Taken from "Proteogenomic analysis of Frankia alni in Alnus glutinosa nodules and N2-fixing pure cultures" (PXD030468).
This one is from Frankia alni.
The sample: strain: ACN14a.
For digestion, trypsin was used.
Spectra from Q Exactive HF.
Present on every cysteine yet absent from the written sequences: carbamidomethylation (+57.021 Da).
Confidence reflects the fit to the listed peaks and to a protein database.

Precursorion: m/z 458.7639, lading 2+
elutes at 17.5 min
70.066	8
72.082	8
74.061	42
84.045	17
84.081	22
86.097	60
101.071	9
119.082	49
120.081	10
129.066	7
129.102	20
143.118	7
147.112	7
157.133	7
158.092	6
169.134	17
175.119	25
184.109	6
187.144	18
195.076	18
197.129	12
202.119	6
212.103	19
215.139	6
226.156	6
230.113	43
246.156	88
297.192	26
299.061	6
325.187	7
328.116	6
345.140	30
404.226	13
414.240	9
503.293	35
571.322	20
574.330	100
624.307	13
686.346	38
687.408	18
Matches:
#1 AGTIAVQTR | 0.99
Mods: none
Calculated mass: 915.5138 Da
Precursor error: -0.6 ppm
Share of listed intensity explained: 52%
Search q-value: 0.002
Organism: Frankia alni
Neutral mass: 915.513 Da
Order not shown by the fragments: A1-G2, Q7-T8
Peak identities: 175.12 (y1+ +R), 404.23 (y3+ +QT), 503.29 (y4+ +V), 574.33 (y5+ +A), 687.41 (y6+ +I), 129.07 (b2+ +AG), 230.11 (b3+ +T), 158.09 (y1-NH3+), 212.10 (b3-H2O+), 325.19 (b4-H2O+), 101.07 (a2+), 202.12 (a3+), 187.14 (int(TI-CO)), 197.13 (int(TI-H2O)), 215.14 (int(TI)), 72.08 (imm. V), 74.06 (imm. T), 84.05 (imm. Q-NH3), 86.10 (imm. L/I)